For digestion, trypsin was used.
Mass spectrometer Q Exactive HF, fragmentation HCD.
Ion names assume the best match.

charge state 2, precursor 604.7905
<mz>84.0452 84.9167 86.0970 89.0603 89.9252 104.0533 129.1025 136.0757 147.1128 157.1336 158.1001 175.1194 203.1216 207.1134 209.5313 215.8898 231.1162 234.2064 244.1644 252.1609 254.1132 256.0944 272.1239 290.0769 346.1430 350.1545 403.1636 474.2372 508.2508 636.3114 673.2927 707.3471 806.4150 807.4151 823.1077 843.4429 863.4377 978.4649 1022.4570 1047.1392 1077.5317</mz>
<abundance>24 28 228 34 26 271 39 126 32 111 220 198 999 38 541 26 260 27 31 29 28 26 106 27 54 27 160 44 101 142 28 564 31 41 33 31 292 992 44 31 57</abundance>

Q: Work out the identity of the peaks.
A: 84.05 -> imm(E-H2O); 104.05 -> imm(M); 175.12 -> y1+; 203.12 -> a2+; 231.12 -> b2+; 272.12 -> int(VDG); 346.14 -> b3+; 403.16 -> b4+; 508.25 -> y4+; 636.31 -> y5+; 707.35 -> y6+; 806.42 -> y7+; 863.44 -> y8+; 978.46 -> y9+; 1077.53 -> y10+

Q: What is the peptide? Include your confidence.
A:
#1 MVDGVAQGFER 0.99

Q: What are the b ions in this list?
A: b2, b3 and b4.

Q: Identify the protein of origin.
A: Large ribosomal subunit protein uL6 (rplF, P73306), residues 75 to 85.

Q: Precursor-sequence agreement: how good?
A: A theoretical m/z of 604.7901 puts the error at +0.7 ppm.